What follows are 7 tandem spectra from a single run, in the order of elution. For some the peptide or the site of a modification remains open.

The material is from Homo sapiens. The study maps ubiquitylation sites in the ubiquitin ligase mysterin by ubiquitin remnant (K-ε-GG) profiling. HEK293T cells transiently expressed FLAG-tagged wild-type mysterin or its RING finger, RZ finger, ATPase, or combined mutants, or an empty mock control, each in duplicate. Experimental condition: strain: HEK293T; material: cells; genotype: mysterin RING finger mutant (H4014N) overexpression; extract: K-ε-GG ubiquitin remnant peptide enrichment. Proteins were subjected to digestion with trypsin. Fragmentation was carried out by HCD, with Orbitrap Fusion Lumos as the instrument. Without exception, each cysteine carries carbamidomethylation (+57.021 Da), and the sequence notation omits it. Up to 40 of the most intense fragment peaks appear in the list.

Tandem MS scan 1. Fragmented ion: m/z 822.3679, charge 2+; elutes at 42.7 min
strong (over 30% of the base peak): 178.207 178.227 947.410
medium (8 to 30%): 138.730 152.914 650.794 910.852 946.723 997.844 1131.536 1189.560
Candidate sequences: {"YYQK[GG]GYCAYGTR": "60%"}
Precursor neutral mass: 1642.721 Da
Fragment annotation:
* 947.410 = y8
* 1189.560 = y9 +K[GG]
* 650.794 = y10-NH3++

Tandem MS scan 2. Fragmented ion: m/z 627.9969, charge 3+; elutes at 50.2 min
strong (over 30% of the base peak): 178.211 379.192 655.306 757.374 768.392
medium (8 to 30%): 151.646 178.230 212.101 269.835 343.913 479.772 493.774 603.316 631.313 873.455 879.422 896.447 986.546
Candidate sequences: {"KIMEEK[GG]IQISGSNYK": "90%"}
Mods: a diglycine remnant of ubiquitin on K6
Molecular formula: C81H136N22O27S
Monoisotopic mass: 1880.9666 Da
Bonds covered: 5 of 14
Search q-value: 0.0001
Precursor neutral mass: 1880.969 Da
Order not shown by the fragments: K1-E5, S10-K15
Fragment annotation:
* 655.306 = y6
* 768.392 = y7 +I
* 896.447 = y8 +Q
* 631.313 = b5
* 873.455 = b6 +K[GG]
* 986.546 = b7 +I
* 493.774 = b7++
* 879.422 = y8-NH3
* 603.316 = a5

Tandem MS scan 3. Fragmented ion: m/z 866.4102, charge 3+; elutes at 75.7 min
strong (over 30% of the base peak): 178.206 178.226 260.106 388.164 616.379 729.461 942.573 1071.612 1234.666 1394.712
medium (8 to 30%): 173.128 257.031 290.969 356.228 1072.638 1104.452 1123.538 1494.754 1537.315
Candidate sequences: {"MQQLNNMDEVCYENVLK[GG]QVK": "90%"}
Mods: a diglycine remnant of ubiquitin on K17
Molecular formula: C108H177N31O37S3
Monoisotopic mass: 2596.2084 Da
Bonds covered: 9 of 19
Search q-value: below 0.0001
Precursor neutral mass: 2596.209 Da
Order not shown by the fragments: M1-Q2, L4-E9, N14-V15, K17-K20
Fragment annotation:
* 616.379 = y4
* 729.461 = y5 +L
* 942.573 = y7 +NV
* 1071.612 = y8 +E
* 1234.666 = y9 +Y
* 1394.712 = y10 +C
* 260.106 = b2 +MQ
* 388.164 = b3 +Q
* 1104.452 = b9
* 356.228 = y3-H2O

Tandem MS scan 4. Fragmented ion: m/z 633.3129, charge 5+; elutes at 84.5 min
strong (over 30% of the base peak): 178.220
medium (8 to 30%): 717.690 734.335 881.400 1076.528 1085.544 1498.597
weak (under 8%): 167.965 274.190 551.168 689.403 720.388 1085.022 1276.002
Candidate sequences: {"QMVEILHK[GG]HNIQFSSFDIFSDEEVR": "60%"}
Precursor neutral mass: 3161.528 Da
Fragment annotation:
* 274.190 = y2 +VR
* 734.335 = y6
* 881.400 = y7 +F
* 1085.022 = b17++
* 720.388 = b11-H2O++
* 1076.528 = b17-NH3++

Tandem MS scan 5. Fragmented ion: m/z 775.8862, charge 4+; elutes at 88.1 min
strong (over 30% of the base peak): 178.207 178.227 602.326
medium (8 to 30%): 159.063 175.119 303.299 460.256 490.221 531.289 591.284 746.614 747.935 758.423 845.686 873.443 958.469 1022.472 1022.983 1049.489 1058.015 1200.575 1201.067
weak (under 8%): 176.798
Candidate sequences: {"MK[GG]GLALEAESELERQDEALDGVAAAVDR": "90%"}
Mods: a diglycine remnant of ubiquitin on K2
Molecular formula: C128H214N38O49S
Monoisotopic mass: 3099.5143 Da
Bonds covered: 9 of 27
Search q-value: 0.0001
Precursor neutral mass: 3099.516 Da
Order not shown by the fragments: M1-E17, A25-D27
Fragment annotation:
* 175.119 = y1 +R
* 460.256 = y4 +AVD
* 531.289 = y5 +A
* 602.326 = y6 +A
* 758.423 = y8 +GV
* 873.443 = y9 +D
* 1022.472 = b17++
* 1058.015 = b18++ +A
* 1200.575 = b21++ +LDG
* 1049.489 = b18-NH3++
* 1201.067 = b21++ 13C

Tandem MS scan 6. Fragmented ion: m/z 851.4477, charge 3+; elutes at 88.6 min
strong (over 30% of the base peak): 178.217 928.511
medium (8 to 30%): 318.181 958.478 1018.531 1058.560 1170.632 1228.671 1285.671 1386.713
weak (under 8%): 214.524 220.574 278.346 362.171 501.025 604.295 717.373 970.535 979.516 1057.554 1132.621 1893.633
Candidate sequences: {"EGHSK[GG]GPFLVSAPLSTIINWER": "60%"}
Precursor neutral mass: 2551.321 Da
Fragment annotation:
* 604.295 = y4
* 717.373 = y5 +I
* 1018.531 = y8 +STI
* 1228.671 = y10 +PL
* 1386.713 = y12 +SA

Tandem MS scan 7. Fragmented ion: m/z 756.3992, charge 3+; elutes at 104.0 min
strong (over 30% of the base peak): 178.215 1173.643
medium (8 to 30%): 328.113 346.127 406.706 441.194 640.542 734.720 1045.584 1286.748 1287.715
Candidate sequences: {"ESEIIDFFLGASLK[GG]DEVLK": "55%"}
Precursor neutral mass: 2266.176 Da
Fragment annotation:
* 1045.584 = y8
* 1173.643 = y10 +GA
* 1286.748 = y11 +L
* 346.127 = b3 +ESE
* 328.113 = b3-H2O
* 441.194 = b4-H2O